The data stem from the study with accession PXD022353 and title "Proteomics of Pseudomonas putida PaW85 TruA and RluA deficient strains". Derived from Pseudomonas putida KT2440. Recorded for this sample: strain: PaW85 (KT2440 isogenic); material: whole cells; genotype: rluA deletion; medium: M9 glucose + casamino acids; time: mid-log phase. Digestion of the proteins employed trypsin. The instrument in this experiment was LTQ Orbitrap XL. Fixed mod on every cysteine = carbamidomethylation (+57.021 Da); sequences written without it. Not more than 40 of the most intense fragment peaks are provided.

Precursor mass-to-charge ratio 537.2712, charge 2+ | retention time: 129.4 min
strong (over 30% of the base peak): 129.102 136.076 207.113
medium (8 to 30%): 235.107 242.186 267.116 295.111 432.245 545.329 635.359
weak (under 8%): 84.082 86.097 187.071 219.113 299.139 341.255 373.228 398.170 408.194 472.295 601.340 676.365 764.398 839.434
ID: AYYMLKVEG
Assignment confidence: confident
Could also be: n/a
Mods: none
Error: +1.4 ppm
Intensity explained: 87%
Protein match: Large ribosomal subunit protein uL30 (rpmD, Q88QL7)
Protein positions: 50-58
Precursor neutral mass: 1072.528 Da
Stretches of unproven order: A1-Y2, K6-G9
Matched peaks: imm Y at 136.076; a2 at 207.113; b2 at 235.107; int LK at 242.186; y5 at 545.329; y4 at 432.245; int YM at 295.111; int YM-CO at 267.116; int MLKV at 472.295; y2-H2O at 187.071; y6 at 676.365; y7 at 839.434; b3 at 398.170; int YML at 408.194; imm K-NH3 at 84.082; imm L/I at 86.097; int LKV at 341.255; int MLK at 373.228